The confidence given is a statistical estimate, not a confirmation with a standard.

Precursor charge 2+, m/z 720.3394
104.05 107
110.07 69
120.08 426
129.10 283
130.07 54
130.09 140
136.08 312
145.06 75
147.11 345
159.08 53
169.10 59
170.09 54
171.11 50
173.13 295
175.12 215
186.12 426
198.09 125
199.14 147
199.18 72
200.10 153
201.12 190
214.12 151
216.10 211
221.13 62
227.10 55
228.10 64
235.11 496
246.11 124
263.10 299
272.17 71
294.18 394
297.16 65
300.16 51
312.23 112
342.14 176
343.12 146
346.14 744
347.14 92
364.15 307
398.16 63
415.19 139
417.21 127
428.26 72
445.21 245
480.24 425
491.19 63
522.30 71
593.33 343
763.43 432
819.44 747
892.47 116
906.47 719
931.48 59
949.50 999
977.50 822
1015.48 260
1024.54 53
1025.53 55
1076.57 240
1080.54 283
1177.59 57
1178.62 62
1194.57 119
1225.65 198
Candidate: SGTNMGEGLLGEFK (0.90)
PTMs: none | Formula: C61H98N16O22S | Theoretical neutral mass: 1438.6762 Da | Precursor error: -8.3 ppm | Intensity explained: 37% | Backbone bonds with an ion: 10 of 13 | Measured neutral mass: 1438.664 Da
Fragment matches:
104.05 107 M immonium
110.07 69 none
120.08 426 F immonium
129.10 283 y1-H2O
130.07 54 none
130.09 140 y1-NH3
136.08 312 none
145.06 75 b2
147.11 345 y1
159.08 53 none
169.10 59 none
170.09 54 none
171.11 50 none
173.13 295 none
175.12 215 none
186.12 426 none
198.09 125 none
199.14 147 none
199.18 72 none
200.10 153 none
201.12 190 none
214.12 151 none
216.10 211 none
221.13 62 none
227.10 55 none
228.10 64 b3-H2O
235.11 496 none
246.11 124 b3
263.10 299 none
272.17 71 none
294.18 394 y2
297.16 65 none
300.16 51 internal EGL
312.23 112 none
342.14 176 b4-H2O
343.12 146 b4-NH3
346.14 744 none
347.14 92 internal TNM
364.15 307 none
398.16 63 none
415.19 139 none
417.21 127 none
428.26 72 none
445.21 245 none
480.24 425 y4
491.19 63 b5
522.30 71 none
593.33 343 y5
763.43 432 y7
819.44 747 none
892.47 116 y8
906.47 719 none
931.48 59 y9-H2O
949.50 999 y9
977.50 822 none
1015.48 260 none
1024.54 53 none
1025.53 55 none
1076.57 240 none
1080.54 283 y10
1177.59 57 none
1178.62 62 none
1194.57 119 y11
1225.65 198 none

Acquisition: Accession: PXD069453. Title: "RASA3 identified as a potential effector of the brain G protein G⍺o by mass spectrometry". This sample is of Mus musculus origin. The study asks whether activated Gαo directly binds effector proteins in the brain. Gαo complexes were immunopurified from mouse brain lysates pretreated with GDP or GTPγS, with control IgG immunoprecipitations as negative controls, in triplicate, and analysed by LC-MS/MS to find proteins enriched with active Gαo. Experimental condition: material: whole brain lysate immunoprecipitate; treatment: anti-Gαo IP, GDP; dose: 100 µM nucleotide; extract: gel plug in-gel tryptic digest. For digestion, trypsin was used. How were the spectra acquired? On Q Exactive Plus, using HCD.